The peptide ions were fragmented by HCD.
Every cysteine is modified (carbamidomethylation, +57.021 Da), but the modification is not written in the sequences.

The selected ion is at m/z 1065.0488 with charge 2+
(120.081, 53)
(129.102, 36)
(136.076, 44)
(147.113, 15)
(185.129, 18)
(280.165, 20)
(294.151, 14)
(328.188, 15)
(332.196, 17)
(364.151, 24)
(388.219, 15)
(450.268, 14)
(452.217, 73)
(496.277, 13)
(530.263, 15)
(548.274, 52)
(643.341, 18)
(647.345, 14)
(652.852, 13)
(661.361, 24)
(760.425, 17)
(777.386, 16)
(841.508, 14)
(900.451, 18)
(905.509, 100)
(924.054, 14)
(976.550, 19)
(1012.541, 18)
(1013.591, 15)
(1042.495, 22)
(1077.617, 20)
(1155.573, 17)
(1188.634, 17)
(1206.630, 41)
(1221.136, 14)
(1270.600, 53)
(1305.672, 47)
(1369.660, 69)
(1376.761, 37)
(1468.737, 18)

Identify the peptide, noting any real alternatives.
ALFTDLVVDLQDTFVSAM[Oxidation]K
Probability: 99%
Competing matches: -

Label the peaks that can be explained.
imm. F 120.08, y1-H2O 129.10, y1 147.11, b2 185.13, y2 294.15, DLV internal 328.19, b3 332.20, FTD internal 364.15, y4-CH4SO 388.22, y4 452.22, b5-H2O 530.26, b5 548.27, b6-H2O 643.34, b6 661.36, b7 760.43, y9 1042.50, y10 1155.57, y11 1270.60, y12-CH4SO 1305.67, y12 1369.66, y13 1468.74